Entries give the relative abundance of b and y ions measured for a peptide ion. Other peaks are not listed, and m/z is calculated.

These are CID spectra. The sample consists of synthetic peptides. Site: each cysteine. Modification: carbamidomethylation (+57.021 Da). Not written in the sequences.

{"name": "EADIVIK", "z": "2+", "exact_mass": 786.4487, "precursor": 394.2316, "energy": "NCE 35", "mz": [147.113,201.087,260.197,294.192,316.114,329.710,359.265,429.198,472.349,528.266,587.376,641.350,658.413], "rel": [159,7,430,4,2,2,1000,1,25,2,43,3,2], "annotation": ["y1","b2","y2","y5^2+","b3","y6^2+","y3","b4","y4","b5","y5","b6","y6"]}

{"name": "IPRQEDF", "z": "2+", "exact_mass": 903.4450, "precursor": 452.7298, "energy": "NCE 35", "mz": [166.086,211.144,248.156,281.113,312.677,347.661,367.245,370.190,396.188,410.156,495.304,538.214,624.346,694.315,739.373,791.368], "rel": [182,37,3,129,21,9,17,1000,758,11,32,13,231,173,442,642], "annotation": ["y1","b2","b4^2+","y2","b5^2+","y5^2+","b3","b6^2+","y6^2+","y3","b4","y4","b5","y5","b6","y6"]}

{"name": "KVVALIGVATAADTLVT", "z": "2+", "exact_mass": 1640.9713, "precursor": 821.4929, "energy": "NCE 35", "mz": [327.239,332.218,398.276,426.289,433.266,511.360,512.332,548.293,605.364,619.330,624.444,655.888,681.466,690.367,712.430,761.964,780.534,791.415,851.571,862.452,952.619,961.520,1018.542,1023.656,1094.693,1131.626,1209.720,1244.710,1310.768,1315.747,1414.815,1423.852,1522.920], "rel": [50,7,103,15,8,289,62,29,24,49,440,792,110,60,1000,422,815,137,215,264,119,28,237,141,119,99,56,34,92,30,8,153,2], "annotation": ["b3","y3","b4","b9^2+","y4","b5","b11^2+","y5","b13^2+","y6","b6","b14^2+","b7","y7","b15^2+","b16^2+","b8","y8","b9","y9","b10","y10","y11","b11","b12","y12","b13","y13","b14","y14","y15","b15","b16"]}

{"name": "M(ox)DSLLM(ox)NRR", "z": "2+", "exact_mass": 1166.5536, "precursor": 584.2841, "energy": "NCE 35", "mz": [175.119,263.070,296.653,331.220,350.102,353.195,409.737,445.263,453.253,463.186,510.766,592.298,705.382,723.305,818.466,905.499,993.449,1020.526], "rel": [19,14,1,9,8,7,4,24,1000,5,34,2,6,9,1,2,27,4], "annotation": ["y1","b2","y4^2+","y2","b3","y5^2+","y6^2+","y3","y7^2+","b4","y8^2+","y4","y5","b6","y6","y7","b8","y8"]}

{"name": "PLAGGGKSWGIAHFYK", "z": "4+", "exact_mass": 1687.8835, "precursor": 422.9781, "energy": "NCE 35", "mz": [147.113,211.144,222.452,229.126,260.146,279.154,282.181,291.174,297.655,310.176,333.174,334.690,339.203,341.180,370.191,389.716,396.224,411.556,418.227,427.730,431.896,450.903,453.246,456.240,457.245,460.579,469.910,511.266,512.782,514.933,548.301,554.782,581.341,594.303,616.830,618.830,647.341,665.341,668.373,675.851,690.365,704.362,739.881,778.425,796.423,835.446,854.452,911.473,1021.525,1024.557,1095.595,1108.557], "rel": [71,407,1,23,12,35,155,68,364,129,505,48,44,24,141,72,53,385,3,12,19,110,98,191,445,106,832,304,203,126,129,502,179,386,212,26,66,525,24,444,96,1000,305,26,12,115,2,24,10,3,4,11], "annotation": ["y1","b2","y5^3+","y3^2+","y6^3+","y7^3+","b3","b7^2+","y4^2+","y2","y5^2+","b8^2+","b4","y8^3+","y9^3+","y6^2+","b5","b13^3+","y7^2+","b9^2+","y11^3+","y12^3+","b6","b10^2+","y3","b14^3+","y13^3+","y8^2+","b11^2+","b15^3+","b12^2+","y9^2+","b7","y4","b13^2+","y10^2+","y11^2+","y5","b8","y12^2+","b14^2+","y13^2+","y14^2+","y6","y15^2+","y7","b9","b10","y8","b11","b12","y9"]}

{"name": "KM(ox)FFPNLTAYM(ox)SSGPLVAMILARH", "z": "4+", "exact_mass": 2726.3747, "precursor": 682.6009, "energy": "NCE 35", "mz": [192.111,203.799,212.107,247.479,248.653,271.158,276.138,304.181,305.195,312.178,334.167,341.876,370.715,374.227,383.215,391.189,393.234,406.234,422.245,423.206,447.731,451.255,496.299,498.255,500.267,512.310,533.773,560.837,570.274,578.301,589.347,609.383,615.305,632.863,649.678,667.327,676.379,687.692,688.823,720.043,732.339,740.424,749.897,775.855,781.370,804.365,811.461,831.429,852.892,858.109,866.947,867.101,894.454,909.434,910.529,917.471,958.968,974.013,994.486,995.502,1023.613,1066.539,1079.561,1116.549,1120.666,1173.091,1177.687,1208.609,1226.629,1229.602,1264.719,1286.660,1351.751,1376.638,1463.670,1498.787,1607.723], "rel": [1,1,15,6,1,2,4,3,2,21,7,9,7,6,37,25,5,10,7,27,83,12,44,174,52,61,125,51,194,179,149,50,116,259,47,141,5,7,18,96,129,73,605,78,103,69,77,1000,29,97,529,529,107,43,87,252,14,18,11,70,8,111,12,4,8,2,3,10,2,9,1,1,1,1,1,1,1], "annotation": ["y3^2+","y5^3+","b3^2+","y6^3+","y4^2+","y7^3+","b2","y8^3+","y5^2+","y2","b5^2+","y9^3+","y6^2+","y10^3+","y3","b6^2+","y11^3+","y7^2+","y12^3+","b3","b7^2+","y13^3+","y4","b8^2+","y14^3+","y9^2+","b9^2+","y10^2+","b4","y16^3+","y11^2+","y5","b10^2+","y12^2+","y18^3+","b5","y13^2+","y19^3+","b11^2+","y20^3+","b12^2+","y6","y14^2+","b13^2+","b6","b14^2+","y7","y15^2+","b15^2+","b23^3+","y16^2+","y23^3+","b7","b16^2+","y8","y17^2+","b17^2+","y18^2+","b18^2+","b8","y9","b9","y20^2+","b20^2+","y10","b21^2+","y11","b22^2+","y22^2+","b10","y12","b23^2+","y13","b11","b12","y14","b14"]}

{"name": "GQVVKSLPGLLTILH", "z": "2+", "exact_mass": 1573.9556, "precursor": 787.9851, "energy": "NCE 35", "mz": [269.161,285.156,382.245,384.224,405.248,432.271,483.293,488.813,490.300,512.319,546.842,596.377,597.366,599.351,645.911,653.908,695.445,709.461,710.450,712.435,759.474,766.482,809.488,863.535,866.509,976.619,979.594,1063.651,1092.678,1191.746,1193.725,1290.814,1306.809,1389.883,1419.893], "rel": [80,156,39,112,5,3,87,4,32,33,28,210,130,88,173,23,174,63,27,391,64,65,20,1000,21,171,103,605,102,260,64,78,183,17,346], "annotation": ["y2","b3","y3","b4","b8^2+","y8^2+","y4","y9^2+","b10^2+","b5","b11^2+","y5","b12^2+","b6","y12^2+","b13^2+","y13^2+","y6","b14^2+","b7","y14^2+","y7","b8","y8","b9","y9","b10","y10","b11","y11","b12","y12","b13","y13","b14"]}

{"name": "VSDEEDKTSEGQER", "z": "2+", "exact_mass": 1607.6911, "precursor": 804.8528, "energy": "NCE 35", "mz": [302.135,304.162,402.175,431.177,432.220,467.733,489.242,496.214,525.247,560.220,560.736,589.768,618.284,653.276,654.289,675.247,705.316,711.803,755.319,806.364,904.389,934.459,991.421,1049.486,1120.464,1177.485,1178.528,1305.544,1307.571,1422.598,1434.587,1509.630], "rel": [38,33,17,86,70,41,843,34,78,113,113,146,266,35,337,427,1000,482,848,9,314,988,63,706,278,48,298,39,37,67,98,1], "annotation": ["b3","y2","b7^2+","b4","y3","y8^2+","y4","b9^2+","y9^2+","b5","b10^2+","y10^2+","y5","b12^2+","y11^2+","b6","y6","y12^2+","y13^2+","y7","b8","y8","b9","y9","b10","b11","y10","b12","y11","y12","b13","y13"]}

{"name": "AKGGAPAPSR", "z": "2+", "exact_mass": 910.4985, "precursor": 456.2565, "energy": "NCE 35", "mz": [175.119,200.139,257.161,262.151,264.150,299.669,314.182,325.685,328.180,359.204,369.201,385.219,420.738,430.241,482.272,527.294,553.309,598.331,650.362,655.352,712.374,737.394,840.469], "rel": [13,171,28,4,6,2,66,1,4,45,7,254,161,80,13,792,42,50,2,94,1000,8,1], "annotation": ["y1","b2","b3","y2","y5^2+","y6^2+","b4","b8^2+","y7^2+","y3","b9^2+","b5","y9^2+","y4","b6","y5","b7","y6","b8","y7","y8","b9","y9"]}

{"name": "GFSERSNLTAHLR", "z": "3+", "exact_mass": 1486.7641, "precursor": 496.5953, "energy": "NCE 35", "mz": [175.119,205.097,213.135,248.653,288.203,289.140,292.129,299.177,332.656,355.719,421.172,425.262,446.220,456.257,496.299,496.743,532.262,534.307,577.273,597.347,598.828,600.791,642.344,657.333,664.305,710.431,715.879,778.348,824.474,891.432,911.506,992.480,1063.517], "rel": [53,56,64,42,59,12,24,91,6,30,15,187,73,29,5,5,19,49,23,297,153,48,1000,33,18,24,7,67,3,61,2,10,14], "annotation": ["y1","b2","y3^2+","y4^2+","y2","b5^2+","b3","y5^2+","b6^2+","y6^2+","b4","y3","b8^2+","y8^2+","y4","b9^2+","b10^2+","y9^2+","b5","y5","y10^2+","b11^2+","y11^2+","b12^2+","b6","y6","y12^2+","b7","y7","b8","y8","b9","b10"]}